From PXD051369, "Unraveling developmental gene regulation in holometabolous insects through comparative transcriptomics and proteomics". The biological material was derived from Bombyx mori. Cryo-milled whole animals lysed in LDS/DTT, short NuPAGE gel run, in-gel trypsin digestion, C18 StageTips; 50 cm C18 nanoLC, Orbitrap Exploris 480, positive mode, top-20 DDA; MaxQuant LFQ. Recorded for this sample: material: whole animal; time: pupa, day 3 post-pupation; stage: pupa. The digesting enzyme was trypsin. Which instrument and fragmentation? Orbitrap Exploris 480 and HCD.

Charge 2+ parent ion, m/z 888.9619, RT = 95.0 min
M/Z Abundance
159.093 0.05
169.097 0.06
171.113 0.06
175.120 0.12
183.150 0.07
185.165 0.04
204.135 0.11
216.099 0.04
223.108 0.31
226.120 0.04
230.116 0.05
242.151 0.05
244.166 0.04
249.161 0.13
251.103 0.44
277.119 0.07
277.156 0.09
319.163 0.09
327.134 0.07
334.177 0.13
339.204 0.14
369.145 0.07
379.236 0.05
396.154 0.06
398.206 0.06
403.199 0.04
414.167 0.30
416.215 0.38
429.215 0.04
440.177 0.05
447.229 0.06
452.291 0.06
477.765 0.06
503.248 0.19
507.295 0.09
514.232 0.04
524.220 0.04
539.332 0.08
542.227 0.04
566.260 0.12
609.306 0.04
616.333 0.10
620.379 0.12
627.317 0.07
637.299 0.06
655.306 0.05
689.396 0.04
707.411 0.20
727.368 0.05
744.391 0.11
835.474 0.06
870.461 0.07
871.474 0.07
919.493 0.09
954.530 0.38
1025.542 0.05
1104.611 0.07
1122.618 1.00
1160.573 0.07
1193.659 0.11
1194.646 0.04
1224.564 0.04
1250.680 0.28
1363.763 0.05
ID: SYYLGAPAPIQLSPDGK
Conf.: 0.99
Modified residues: none; Theoretical neutral mass: 1775.9094 Da; Precursor mass error: -0.1 ppm; Explained intensity: 76%; Bond coverage: 12 of 16; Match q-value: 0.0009; From protein: Putative cuticle protein (BmorCPH30, C0H6I7); Residues: 17-33; Taxon: Bombyx mori; Order not shown by the fragments: S1-Y2, P7-A8, P9-I10, G16-K17
Annotated peaks: 204.135 [y2 +GK] | 319.163 [y3 +D] | 416.215 [y4 +P] | 503.248 [y5 +S] | 616.333 [y6 +L] | 744.391 [y7 +Q] | 954.530 [y9 +PI] | 477.765 [y9 2+] | 1122.618 [y11 +PA] | 1193.659 [y12 +A] | 1250.680 [y13 +G] | 1363.763 [y14 +L] | 251.103 [b2 +SY] | 414.167 [b3 +Y] | 655.306 [b6 +LGA] | 398.206 [y4-H2O] | 727.368 [y7-NH3] | 1104.611 [y11-H2O] | 396.154 [b3-H2O] | 566.260 [b5-H2O] | 637.299 [b6-H2O] | 223.108 [a2] | 627.317 [a6] | 169.097 [internal-AP] | 171.113 [internal-LG] | 226.120 [internal-GAP] | 242.151 [internal-IQ] | 249.161 [internal-YL-CO] | 277.156 [internal-YL] | 327.134 [internal-YY] | 334.177 [internal-YLG] | 339.204 [internal-PIQ] | 379.236 [internal-PAPI] | 452.291 [internal-PIQL] | 507.295 [internal-PAPIQ] | 620.379 [internal-PAPIQL]